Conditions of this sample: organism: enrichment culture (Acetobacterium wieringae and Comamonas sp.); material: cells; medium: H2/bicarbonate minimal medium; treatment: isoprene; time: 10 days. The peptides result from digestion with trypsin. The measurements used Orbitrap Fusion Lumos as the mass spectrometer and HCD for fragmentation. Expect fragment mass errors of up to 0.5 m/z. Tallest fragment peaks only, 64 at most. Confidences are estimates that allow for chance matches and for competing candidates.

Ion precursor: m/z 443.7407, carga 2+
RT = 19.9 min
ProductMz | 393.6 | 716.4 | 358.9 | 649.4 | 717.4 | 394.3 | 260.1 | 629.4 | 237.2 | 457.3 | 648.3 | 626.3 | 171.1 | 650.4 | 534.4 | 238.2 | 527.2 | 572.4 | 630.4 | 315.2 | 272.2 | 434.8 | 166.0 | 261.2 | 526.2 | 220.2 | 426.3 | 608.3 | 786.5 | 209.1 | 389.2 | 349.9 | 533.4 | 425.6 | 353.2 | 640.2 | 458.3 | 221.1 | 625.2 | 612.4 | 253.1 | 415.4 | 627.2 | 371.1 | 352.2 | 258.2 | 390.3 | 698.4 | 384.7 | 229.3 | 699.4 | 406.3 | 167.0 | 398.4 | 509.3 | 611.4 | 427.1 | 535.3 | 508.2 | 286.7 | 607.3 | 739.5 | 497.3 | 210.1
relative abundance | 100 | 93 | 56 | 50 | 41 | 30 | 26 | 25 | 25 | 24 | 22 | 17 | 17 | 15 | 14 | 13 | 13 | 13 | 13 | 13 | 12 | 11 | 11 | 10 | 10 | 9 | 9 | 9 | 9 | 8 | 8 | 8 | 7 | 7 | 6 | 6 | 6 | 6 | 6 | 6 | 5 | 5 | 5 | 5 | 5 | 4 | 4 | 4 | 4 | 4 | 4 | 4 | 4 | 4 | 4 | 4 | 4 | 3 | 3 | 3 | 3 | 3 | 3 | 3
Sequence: GLSGDGKPR
Probability: 0.99
Explained intensity: 40%; Backbone bonds with an ion: 5 of 8; Precursor neutral mass: 885.467 Da
Ion assignments: 716.4 [y_7] | 358.9 [y_7 2+] | 717.4 [y_7 M+1] | 629.4 [y_6] | 457.3 [y_4] | 171.1 [b_2] | 572.4 [y_5] | 630.4 [y_6 M+1] | 315.2 [b_4] | 272.2 [y_2] | 434.8 [p-H2O 2+] | 458.3 [y_4 M+1] | 612.4 [y_6-NH3] | 258.2 [b_3] | 698.4 [y_7-H2O] | 229.3 [y_4 2+] | 611.4 [y_6-H2O] | 286.7 [y_5 2+]